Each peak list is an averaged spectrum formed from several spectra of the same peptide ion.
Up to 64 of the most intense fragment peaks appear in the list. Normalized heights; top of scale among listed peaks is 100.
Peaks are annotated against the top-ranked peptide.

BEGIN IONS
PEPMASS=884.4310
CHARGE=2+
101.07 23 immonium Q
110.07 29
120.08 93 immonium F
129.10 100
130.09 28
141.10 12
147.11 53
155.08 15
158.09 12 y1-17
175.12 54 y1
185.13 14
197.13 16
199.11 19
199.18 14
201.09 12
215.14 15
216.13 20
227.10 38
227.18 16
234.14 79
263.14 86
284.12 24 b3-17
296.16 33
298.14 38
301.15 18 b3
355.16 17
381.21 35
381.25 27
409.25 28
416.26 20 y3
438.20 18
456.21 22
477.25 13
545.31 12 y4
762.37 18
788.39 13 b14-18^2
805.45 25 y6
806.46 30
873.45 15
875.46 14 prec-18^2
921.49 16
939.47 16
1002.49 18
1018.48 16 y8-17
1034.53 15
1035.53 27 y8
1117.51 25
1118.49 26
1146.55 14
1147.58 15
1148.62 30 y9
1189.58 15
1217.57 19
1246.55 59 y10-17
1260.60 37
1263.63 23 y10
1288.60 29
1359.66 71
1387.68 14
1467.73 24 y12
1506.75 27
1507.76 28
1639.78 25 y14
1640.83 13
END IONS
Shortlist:
1. KGDGFDLN[Deamidated]DFLEQLR - more likely than not
2. KGDGFDLNDFLEQ[Deamidated]LR - less likely
Source protein: Signal recognition particle protein (ffh, P0AGD7)
Taxon: Escherichia coli

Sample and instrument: The sample originates from Escherichia coli. Peptide fragmentation: HCD.